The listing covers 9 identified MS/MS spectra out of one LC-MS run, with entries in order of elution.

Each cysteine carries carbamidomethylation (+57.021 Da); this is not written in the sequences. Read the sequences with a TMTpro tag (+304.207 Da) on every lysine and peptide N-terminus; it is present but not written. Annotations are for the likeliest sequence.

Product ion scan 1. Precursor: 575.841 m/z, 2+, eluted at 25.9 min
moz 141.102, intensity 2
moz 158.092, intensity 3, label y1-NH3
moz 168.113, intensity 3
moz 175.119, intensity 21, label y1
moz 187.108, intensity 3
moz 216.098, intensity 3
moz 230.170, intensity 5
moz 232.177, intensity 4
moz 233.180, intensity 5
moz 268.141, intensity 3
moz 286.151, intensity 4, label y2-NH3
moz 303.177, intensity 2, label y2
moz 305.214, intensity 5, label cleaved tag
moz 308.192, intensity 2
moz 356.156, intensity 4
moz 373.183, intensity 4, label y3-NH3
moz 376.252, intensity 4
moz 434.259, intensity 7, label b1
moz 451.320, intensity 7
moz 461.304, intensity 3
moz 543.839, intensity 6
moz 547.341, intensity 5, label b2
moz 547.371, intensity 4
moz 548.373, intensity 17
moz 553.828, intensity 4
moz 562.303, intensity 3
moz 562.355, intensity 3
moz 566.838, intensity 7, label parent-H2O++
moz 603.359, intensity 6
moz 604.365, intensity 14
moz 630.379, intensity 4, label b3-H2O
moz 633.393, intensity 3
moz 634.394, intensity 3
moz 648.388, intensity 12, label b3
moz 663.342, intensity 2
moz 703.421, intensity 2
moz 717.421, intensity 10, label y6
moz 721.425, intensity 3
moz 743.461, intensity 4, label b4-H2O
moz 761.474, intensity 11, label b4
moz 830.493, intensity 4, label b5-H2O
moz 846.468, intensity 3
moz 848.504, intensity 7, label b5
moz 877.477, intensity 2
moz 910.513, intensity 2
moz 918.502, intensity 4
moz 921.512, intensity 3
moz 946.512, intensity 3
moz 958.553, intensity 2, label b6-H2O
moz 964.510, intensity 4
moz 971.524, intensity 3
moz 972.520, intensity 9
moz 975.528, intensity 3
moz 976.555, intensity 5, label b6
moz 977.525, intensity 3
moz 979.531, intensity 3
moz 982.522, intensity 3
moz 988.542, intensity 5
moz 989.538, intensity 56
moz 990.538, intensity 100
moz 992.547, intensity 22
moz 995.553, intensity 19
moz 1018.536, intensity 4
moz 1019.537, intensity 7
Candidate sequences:
#1 ELTLSQR (prob. 98%)
Modifications: only the fixed ones; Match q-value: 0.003; Source protein: Disheveled-associated activator of morphogenesis 2 (Daam2, Q80U19)

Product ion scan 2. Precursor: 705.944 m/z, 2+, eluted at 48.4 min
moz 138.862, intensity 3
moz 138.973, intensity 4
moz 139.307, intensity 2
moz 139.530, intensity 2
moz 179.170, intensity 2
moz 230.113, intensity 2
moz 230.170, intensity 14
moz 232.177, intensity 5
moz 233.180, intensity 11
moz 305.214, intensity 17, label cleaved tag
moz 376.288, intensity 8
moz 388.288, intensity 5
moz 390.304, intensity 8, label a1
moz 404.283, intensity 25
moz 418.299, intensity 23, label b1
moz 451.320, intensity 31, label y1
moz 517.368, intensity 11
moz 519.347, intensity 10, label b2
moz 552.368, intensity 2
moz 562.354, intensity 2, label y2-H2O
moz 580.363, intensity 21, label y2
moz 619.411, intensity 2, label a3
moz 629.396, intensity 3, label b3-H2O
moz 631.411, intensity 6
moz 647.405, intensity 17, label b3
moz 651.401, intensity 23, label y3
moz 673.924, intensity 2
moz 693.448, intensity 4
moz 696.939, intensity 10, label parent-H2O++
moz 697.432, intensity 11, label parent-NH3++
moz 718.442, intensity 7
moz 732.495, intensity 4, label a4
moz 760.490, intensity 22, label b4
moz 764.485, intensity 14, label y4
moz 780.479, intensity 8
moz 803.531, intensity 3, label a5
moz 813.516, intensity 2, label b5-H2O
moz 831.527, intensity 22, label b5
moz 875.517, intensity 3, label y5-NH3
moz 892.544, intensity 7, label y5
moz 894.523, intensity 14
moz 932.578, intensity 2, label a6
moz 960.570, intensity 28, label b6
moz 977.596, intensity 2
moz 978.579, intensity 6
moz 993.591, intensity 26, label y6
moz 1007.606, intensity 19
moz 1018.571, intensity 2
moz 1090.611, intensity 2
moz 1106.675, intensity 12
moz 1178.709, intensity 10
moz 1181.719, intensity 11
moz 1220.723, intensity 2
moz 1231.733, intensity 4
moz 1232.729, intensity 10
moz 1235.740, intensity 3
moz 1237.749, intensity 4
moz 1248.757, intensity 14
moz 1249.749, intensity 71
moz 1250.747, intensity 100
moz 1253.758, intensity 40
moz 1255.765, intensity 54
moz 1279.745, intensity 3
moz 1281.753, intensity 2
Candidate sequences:
#1 LTQLAEK (prob. 98%)
Modifications: only the fixed ones; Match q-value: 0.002

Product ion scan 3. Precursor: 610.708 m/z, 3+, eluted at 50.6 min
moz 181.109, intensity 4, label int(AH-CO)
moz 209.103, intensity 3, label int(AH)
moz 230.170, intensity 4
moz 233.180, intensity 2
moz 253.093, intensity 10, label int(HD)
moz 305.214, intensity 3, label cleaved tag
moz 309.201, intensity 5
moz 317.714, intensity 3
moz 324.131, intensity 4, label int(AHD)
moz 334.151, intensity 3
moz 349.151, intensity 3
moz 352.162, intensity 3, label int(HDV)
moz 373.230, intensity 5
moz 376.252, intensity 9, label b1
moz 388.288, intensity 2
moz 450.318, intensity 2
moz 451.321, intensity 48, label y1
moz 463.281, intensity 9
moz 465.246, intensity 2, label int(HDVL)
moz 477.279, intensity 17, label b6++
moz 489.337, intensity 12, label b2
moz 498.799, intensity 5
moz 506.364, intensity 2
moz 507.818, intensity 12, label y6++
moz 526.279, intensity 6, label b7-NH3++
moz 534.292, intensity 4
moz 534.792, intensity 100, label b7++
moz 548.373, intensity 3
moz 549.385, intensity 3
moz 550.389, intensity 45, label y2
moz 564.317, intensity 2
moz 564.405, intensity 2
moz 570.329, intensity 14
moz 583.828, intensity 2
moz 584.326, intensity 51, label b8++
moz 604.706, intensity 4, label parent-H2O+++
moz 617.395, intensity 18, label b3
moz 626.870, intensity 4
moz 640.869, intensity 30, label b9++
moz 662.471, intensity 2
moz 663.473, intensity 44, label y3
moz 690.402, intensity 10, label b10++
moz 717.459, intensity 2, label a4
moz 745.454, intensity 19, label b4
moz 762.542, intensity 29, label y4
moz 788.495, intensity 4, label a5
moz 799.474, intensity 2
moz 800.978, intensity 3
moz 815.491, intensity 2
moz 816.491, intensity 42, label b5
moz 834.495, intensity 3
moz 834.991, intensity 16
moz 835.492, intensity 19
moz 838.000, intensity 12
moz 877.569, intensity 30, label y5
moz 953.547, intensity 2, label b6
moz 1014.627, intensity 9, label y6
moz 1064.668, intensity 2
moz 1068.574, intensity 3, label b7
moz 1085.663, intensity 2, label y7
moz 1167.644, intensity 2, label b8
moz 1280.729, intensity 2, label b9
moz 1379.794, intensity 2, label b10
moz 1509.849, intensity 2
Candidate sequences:
#1 ALQQAHDVLVK (prob. 99%)
Modifications: only the fixed ones; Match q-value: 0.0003; Source protein: DENN domain-containing protein 4C (Dennd4c, A6H8H2)

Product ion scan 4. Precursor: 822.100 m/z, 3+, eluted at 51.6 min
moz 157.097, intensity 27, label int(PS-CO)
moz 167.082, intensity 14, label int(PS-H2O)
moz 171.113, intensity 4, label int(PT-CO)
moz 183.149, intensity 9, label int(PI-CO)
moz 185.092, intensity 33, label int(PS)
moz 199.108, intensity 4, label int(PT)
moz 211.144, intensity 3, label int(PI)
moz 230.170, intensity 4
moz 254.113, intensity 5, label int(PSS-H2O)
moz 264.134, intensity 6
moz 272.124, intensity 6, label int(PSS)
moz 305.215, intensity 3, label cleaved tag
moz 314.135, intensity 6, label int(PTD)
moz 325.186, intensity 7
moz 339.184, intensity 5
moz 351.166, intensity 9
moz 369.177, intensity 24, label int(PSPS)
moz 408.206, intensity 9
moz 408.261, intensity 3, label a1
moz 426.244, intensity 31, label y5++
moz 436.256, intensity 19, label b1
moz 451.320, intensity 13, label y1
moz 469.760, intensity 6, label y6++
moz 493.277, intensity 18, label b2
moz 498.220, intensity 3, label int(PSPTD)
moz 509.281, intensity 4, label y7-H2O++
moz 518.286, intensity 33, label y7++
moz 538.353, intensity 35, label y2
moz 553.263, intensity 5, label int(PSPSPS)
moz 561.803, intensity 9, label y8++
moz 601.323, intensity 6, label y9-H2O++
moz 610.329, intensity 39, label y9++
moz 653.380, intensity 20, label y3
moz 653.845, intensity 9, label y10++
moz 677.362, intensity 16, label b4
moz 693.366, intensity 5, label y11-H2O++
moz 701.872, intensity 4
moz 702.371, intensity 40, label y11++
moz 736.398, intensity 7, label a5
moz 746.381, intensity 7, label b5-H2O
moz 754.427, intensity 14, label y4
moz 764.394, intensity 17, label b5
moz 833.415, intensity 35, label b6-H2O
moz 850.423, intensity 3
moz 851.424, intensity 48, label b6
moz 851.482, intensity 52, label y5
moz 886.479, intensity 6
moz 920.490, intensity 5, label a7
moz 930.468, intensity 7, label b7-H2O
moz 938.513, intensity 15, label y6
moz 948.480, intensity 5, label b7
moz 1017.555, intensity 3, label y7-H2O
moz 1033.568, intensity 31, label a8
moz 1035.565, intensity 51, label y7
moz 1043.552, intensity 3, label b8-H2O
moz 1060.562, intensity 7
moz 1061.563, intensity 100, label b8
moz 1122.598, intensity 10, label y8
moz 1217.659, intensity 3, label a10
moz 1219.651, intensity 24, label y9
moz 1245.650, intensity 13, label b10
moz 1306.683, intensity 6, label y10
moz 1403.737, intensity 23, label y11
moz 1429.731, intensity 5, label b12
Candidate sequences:
#1 MGPSSSPIPSPSPSPTDSK (prob. 99%)
Modifications: only the fixed ones; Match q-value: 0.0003; Source protein: Protein kinase C gamma type (Prkcg, P63318)

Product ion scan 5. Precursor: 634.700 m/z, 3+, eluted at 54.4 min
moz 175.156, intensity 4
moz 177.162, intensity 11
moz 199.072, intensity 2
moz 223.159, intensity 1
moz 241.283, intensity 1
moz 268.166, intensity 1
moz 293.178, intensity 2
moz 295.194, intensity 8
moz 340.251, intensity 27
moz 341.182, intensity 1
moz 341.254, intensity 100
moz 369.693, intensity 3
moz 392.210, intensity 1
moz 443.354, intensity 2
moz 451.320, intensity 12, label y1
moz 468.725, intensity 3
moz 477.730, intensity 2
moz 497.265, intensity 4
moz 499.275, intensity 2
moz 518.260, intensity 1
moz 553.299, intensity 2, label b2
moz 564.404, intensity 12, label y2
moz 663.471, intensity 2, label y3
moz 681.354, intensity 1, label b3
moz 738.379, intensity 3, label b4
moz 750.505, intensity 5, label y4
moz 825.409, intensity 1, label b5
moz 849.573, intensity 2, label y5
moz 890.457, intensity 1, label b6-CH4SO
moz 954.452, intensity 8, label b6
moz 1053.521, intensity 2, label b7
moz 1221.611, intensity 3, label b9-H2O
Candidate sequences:
#1 TM[Oxidation]QGSEVVSVLK (prob. 99%)
Modifications: oxidation on M2; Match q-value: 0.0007; Source protein: Programmed cell death 6-interacting protein (Pdcd6ip, Q9WU78)

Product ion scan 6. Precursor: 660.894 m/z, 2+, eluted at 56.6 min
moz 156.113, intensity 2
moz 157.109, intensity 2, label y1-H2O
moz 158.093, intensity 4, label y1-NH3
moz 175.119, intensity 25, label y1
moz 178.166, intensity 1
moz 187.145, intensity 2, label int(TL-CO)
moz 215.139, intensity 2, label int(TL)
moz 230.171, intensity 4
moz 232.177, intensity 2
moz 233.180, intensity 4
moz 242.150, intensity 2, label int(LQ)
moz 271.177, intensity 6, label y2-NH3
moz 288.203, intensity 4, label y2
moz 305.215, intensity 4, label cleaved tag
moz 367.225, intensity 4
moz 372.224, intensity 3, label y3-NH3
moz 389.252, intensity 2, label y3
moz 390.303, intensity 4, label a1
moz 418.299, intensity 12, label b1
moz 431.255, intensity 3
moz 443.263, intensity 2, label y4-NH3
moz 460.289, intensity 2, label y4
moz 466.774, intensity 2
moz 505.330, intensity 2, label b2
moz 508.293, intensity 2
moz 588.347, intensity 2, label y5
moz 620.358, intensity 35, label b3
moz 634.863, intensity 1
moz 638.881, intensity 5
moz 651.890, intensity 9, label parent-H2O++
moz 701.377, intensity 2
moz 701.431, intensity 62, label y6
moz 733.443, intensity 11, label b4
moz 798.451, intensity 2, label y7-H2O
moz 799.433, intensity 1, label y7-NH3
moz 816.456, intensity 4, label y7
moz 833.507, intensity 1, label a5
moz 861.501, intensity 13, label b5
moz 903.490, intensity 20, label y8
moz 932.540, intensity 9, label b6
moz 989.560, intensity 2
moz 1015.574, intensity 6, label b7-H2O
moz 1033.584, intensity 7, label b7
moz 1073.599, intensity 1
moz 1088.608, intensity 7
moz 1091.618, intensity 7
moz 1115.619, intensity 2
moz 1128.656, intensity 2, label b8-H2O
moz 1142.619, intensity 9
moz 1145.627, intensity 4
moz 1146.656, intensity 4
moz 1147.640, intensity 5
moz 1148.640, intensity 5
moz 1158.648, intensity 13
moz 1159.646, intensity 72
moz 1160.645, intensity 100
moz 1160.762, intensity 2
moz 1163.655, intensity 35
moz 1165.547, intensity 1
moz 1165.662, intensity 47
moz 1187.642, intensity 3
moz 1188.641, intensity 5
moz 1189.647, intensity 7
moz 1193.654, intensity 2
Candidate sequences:
#1 LSDLQATLR (prob. 99%)
Modifications: only the fixed ones; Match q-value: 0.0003; Source protein: NCK-interacting protein with SH3 domain (Nckipsd, Q9ESJ4)

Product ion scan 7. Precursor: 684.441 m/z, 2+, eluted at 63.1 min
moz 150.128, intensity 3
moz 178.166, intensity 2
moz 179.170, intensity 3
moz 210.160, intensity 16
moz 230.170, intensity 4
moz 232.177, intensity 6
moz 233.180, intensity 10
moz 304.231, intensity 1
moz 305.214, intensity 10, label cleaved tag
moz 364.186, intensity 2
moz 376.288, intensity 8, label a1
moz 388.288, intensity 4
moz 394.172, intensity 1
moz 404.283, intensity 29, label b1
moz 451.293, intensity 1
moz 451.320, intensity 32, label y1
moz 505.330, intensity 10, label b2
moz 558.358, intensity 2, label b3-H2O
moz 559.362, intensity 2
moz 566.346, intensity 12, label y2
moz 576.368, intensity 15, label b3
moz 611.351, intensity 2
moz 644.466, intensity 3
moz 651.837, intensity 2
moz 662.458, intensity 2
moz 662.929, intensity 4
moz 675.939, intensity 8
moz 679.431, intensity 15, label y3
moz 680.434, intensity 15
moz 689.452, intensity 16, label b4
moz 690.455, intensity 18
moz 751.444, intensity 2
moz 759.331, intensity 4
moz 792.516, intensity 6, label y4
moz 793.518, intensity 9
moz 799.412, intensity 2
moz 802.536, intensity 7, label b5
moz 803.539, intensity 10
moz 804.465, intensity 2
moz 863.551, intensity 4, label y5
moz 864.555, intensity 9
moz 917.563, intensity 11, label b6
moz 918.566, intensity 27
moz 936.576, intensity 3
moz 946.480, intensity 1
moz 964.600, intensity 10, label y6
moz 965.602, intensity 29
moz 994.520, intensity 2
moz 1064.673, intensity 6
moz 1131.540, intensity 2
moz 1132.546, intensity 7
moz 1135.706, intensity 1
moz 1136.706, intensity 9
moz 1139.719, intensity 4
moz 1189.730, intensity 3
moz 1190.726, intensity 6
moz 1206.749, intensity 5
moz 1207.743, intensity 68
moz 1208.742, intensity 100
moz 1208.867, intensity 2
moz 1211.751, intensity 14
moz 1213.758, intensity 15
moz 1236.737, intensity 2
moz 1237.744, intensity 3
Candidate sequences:
#1 VTAILDK (prob. 99%)
Modifications: only the fixed ones; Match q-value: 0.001; Source protein: Neurofibromin (Nf1, Q04690)

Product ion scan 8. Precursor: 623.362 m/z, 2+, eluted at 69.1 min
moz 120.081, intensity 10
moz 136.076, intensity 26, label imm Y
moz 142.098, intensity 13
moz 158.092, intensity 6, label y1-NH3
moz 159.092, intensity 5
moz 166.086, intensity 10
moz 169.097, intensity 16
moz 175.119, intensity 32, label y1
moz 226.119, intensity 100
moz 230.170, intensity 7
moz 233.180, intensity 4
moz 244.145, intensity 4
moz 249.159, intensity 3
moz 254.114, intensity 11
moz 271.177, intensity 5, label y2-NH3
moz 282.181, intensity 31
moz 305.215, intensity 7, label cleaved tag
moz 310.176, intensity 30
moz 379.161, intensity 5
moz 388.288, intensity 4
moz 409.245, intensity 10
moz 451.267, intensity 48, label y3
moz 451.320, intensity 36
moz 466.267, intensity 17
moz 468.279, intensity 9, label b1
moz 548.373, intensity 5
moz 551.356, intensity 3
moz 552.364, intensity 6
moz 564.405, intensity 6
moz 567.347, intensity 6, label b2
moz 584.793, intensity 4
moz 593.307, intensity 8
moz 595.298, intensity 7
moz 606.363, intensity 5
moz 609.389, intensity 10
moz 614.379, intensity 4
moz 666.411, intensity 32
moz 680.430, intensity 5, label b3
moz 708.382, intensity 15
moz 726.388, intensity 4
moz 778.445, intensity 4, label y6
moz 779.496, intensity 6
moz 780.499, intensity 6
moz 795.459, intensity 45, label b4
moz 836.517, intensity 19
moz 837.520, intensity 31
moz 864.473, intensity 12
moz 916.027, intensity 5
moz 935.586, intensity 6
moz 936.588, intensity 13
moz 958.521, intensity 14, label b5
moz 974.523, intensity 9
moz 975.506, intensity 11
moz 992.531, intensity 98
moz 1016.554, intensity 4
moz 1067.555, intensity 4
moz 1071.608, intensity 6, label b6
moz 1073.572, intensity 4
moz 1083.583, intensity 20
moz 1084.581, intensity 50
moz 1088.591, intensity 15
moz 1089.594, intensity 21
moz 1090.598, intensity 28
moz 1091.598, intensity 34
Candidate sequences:
#1 YVLDYLR (prob. 99%)
Modifications: only the fixed ones; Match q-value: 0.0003; Source protein: BTB/POZ domain-containing protein KCTD8 (Kctd8, Q50H33)

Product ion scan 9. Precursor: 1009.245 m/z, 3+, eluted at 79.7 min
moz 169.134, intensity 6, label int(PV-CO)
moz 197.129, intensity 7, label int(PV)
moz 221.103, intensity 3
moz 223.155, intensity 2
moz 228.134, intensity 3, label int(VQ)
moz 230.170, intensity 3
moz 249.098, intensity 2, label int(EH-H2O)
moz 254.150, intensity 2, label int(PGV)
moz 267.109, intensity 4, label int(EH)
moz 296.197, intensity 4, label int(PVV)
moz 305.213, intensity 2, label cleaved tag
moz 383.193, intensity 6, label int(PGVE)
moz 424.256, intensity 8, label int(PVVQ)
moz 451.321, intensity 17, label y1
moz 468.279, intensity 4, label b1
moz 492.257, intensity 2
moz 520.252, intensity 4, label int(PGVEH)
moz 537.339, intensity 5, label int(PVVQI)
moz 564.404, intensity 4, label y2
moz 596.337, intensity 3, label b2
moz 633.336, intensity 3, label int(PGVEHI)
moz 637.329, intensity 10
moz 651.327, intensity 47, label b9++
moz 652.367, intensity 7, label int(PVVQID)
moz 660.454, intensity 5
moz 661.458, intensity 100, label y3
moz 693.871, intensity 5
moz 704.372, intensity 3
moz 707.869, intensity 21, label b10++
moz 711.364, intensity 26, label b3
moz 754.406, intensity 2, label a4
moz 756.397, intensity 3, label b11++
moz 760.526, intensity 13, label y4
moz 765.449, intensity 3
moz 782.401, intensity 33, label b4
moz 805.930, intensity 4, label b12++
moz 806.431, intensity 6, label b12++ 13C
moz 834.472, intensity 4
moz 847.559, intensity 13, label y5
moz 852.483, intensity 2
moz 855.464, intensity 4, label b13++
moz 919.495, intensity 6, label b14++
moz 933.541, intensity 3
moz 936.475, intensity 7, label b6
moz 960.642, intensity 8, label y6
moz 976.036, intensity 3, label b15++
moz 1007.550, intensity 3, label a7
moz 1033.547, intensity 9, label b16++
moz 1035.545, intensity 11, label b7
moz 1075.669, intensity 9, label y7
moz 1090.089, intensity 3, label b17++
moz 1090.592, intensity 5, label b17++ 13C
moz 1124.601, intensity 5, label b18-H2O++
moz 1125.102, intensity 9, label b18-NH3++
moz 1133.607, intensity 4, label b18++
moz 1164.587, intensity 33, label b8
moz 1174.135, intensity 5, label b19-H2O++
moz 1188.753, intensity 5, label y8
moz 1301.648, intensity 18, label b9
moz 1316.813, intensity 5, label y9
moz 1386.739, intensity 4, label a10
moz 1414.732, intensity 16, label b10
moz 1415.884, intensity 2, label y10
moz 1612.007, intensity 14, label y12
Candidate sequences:
#1 YQDAPGVEHIPVVQIDLSVPLK (prob. 99%)
Modifications: only the fixed ones; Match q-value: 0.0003; Source protein: AP-3 complex subunit delta-1 (Ap3d1, O54774)

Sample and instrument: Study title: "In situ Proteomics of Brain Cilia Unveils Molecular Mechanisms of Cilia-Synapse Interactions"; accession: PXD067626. In terms of species, the sample is from Mus musculus. Sample details: extract: streptavidin-enriched biotinylated proteins; fraction: fraction 7. The enzyme used for digestion was trypsin. How were the ions fragmented? By HCD.